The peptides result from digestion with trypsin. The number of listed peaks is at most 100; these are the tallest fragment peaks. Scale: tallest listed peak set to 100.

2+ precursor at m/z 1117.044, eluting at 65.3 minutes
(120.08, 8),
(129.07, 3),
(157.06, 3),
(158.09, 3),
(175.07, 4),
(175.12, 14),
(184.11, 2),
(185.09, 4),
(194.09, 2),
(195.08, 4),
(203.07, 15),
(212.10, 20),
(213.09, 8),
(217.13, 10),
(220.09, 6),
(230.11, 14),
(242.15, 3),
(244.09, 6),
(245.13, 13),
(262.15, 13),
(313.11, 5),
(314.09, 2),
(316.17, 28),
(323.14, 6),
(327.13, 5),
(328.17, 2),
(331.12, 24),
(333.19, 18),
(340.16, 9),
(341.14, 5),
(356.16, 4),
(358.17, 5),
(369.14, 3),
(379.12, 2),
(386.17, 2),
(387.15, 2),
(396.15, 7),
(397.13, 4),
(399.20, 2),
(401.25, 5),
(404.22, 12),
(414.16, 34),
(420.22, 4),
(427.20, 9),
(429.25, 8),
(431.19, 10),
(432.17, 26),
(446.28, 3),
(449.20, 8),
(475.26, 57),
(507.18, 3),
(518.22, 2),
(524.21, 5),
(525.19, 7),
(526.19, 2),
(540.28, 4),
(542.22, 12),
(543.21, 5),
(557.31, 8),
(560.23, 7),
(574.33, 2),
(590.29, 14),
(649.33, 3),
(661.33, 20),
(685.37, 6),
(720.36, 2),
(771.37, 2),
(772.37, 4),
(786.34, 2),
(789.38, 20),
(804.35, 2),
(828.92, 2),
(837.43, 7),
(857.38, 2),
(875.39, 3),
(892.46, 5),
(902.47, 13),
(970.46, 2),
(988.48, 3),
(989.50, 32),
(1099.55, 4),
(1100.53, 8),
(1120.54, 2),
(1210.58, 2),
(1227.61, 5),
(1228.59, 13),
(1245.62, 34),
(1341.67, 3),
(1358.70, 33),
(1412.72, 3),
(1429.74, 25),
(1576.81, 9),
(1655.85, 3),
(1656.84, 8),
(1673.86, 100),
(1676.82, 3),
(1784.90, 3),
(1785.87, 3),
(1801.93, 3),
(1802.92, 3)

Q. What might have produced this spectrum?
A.
  SDQTQPFALQQSLQADAAASR	99%

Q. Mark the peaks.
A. 175.12: y1; 262.15: y2; 333.19: y3; 404.22: y4; 475.26: y5; 590.29: y6; 661.33: y7; 789.38: y8; 902.47: y9; 989.50: y10; 1245.62: y12; 1358.70: y13; 1429.74: y14; 1576.81: y15; 1673.86: y16; 837.43: y16²⁺; 1801.93: y17; 203.07: b2; 331.12: b3; 432.17: b4; 560.23: b5; 804.35: b7; 875.39: b8; 988.48: b9; 158.09: y1-NH3; 316.17: y3-NH3; 771.37: y8-H2O; 1099.55: y11-H2O; 1100.53: y11-NH3; 1227.61: y12-H2O; 1228.59: y12-NH3; 1341.67: y13-NH3; 1655.85: y16-H2O; 1656.84: y16-NH3; 828.92: y16-NH3²⁺; 1784.90: y17-NH3; 892.46: y17-H2O²⁺; 313.11: b3-H2O; 314.09: b3-NH3; 414.16: b4-H2O; 542.22: b5-H2O; 786.34: b7-H2O; 857.38: b8-H2O; 970.46: b9-H2O; 175.07: a2; 212.10: internal QT-H2O; 217.13: internal PF-CO; 230.11: internal QT; 242.15: internal LQ; 244.09: internal DQ; 245.13: internal PF; 340.16: internal QTQ-H2O; 358.17: internal QTQ; 386.17: internal QADA; 429.25: internal PFAL; 557.31: internal PFALQ; 685.37: internal PFALQQ; 120.08: F immonium; 1802.92: y17 13C

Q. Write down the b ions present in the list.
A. b2, b3, b4, b5, b7, b8 and b9.